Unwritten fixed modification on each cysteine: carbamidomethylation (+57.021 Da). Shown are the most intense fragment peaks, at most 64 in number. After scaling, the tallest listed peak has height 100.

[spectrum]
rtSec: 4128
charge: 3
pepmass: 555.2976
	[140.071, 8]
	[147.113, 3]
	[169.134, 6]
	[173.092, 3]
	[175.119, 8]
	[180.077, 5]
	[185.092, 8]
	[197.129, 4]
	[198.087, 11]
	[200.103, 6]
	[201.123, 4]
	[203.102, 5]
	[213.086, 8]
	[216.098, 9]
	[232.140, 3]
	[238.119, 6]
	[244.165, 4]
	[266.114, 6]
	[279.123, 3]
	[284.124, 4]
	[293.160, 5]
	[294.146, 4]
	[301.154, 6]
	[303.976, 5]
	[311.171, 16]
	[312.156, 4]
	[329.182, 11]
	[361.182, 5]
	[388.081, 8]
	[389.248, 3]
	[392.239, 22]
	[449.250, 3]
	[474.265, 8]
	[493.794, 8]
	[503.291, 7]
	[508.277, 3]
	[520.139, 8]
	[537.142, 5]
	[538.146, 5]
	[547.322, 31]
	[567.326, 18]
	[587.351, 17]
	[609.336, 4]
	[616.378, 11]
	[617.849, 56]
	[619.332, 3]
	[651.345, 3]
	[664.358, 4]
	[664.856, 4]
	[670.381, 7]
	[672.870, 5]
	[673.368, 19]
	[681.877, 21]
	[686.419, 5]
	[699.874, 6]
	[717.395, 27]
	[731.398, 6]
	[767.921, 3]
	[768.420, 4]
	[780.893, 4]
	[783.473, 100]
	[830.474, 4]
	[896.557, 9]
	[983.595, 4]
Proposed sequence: ETAQTFRVDLNTLR (99%)
Monoisotopic mass: 1662.8689 Da | Matched intensity: 40% | Bonds covered: 12 of 13
Fragment matches: {"y1": 175.119, "y3": 389.248, "y4": 503.291, "y5": 616.378, "y6": 731.398, "y7": 830.474, "y8^2": 493.794, "y9^2": 567.326, "y10^2": 617.849, "y11^2": 681.877, "y12^2": 717.395, "y13^2": 767.921, "y10-NH3^2": 609.336, "y11-H2O^2": 672.870, "y11-NH3^2": 673.368, "b2-H2O": 213.086, "b3-H2O": 284.124, "a2": 203.102, "internal LNT-H2O": 311.171, "internal LNT": 329.182, "y13^2 iso1": 768.420}

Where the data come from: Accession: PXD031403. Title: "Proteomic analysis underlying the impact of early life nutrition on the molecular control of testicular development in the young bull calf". The biological source of the sample is Bos taurus. Recorded for this sample: material: testes parenchyma. The digesting enzyme was trypsin. Instrument = Q Exactive; fragmentation = HCD.